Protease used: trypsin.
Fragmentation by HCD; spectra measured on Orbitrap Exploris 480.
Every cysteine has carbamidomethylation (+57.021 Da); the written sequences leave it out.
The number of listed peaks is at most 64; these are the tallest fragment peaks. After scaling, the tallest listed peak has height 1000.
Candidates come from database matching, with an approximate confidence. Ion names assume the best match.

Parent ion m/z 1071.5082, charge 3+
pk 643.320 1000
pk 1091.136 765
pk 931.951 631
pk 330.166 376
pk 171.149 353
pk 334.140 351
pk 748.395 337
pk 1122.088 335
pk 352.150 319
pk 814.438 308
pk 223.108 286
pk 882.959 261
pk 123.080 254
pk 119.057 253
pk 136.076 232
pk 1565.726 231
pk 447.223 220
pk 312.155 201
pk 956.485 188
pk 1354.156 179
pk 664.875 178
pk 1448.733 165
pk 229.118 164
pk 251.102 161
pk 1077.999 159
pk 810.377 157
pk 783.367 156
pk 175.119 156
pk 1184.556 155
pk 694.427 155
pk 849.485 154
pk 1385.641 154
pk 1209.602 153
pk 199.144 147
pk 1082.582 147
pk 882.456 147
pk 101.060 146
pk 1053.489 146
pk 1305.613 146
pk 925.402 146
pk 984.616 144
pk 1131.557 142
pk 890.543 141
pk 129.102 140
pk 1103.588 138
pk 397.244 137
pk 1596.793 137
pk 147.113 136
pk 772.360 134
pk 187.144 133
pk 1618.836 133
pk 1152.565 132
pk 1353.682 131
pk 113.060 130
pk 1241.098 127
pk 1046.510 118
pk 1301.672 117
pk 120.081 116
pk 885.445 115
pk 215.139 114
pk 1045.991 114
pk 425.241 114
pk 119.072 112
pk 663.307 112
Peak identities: 147.113 is y(1) +K | 1077.999 is y(18)(2+) | 1184.556 is y(20)(2+) +NV | 1241.098 is y(21)(2+) +L | 1305.613 is y(22)(2+) +E | 1385.641 is y(23)(2+) +C | 229.118 is b(2) +LD | 330.166 is b(3) +T | 129.102 is y(1)-18 | 312.155 is b(3)-18 | 425.241 is b(4)-18 | 136.076 is imm. Y
Possible peptides:
  LDTLCELNVM(ox)EQVYNLGHSTIM(ox)QSAWK, probability 45%
  IDTLCELNVM(ox)EQVYNLGHSTIM(ox)QSAWK, probability 45%
Measured neutral mass: 3211.503 Da